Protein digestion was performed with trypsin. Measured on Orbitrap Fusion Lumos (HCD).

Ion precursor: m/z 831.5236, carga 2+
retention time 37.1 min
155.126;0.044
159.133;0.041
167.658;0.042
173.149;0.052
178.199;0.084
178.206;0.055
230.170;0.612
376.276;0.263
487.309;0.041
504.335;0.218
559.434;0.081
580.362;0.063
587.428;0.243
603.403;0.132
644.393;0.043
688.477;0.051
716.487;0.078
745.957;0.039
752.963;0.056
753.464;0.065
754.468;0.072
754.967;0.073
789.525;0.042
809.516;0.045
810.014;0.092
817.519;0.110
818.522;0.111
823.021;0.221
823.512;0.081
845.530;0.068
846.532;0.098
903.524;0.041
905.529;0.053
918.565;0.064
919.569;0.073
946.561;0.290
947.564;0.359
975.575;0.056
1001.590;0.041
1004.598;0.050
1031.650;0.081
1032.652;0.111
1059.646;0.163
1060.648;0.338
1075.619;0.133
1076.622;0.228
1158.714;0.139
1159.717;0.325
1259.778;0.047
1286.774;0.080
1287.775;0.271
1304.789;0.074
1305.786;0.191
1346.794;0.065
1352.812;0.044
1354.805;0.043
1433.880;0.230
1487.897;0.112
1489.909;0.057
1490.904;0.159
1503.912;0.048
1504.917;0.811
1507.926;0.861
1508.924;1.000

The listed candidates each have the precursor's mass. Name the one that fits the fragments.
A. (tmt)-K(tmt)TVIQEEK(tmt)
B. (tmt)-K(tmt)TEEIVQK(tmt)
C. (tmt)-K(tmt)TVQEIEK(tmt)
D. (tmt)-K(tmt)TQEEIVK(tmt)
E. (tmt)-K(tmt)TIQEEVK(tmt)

B - (tmt)-K(tmt)TEEIVQK(tmt).

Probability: 0.99
Peak identities: {"whole tag": 230.170, "y_1": 376.276, "y_2-NH3": 487.309, "y_2": 504.335, "a_1": 559.434, "b_1": 587.428, "y_3": 603.403, "b_2": 688.477, "y_4": 716.487, "a_3": 789.525, "b_3": 817.519, "b_3 iso1": 818.522, "y_5": 845.530, "a_4": 918.565, "a_4 iso1": 919.569, "b_4": 946.561, "a_5": 1031.650, "b_5": 1059.646, "y_7": 1075.619, "b_6": 1158.714, "b_7": 1286.774}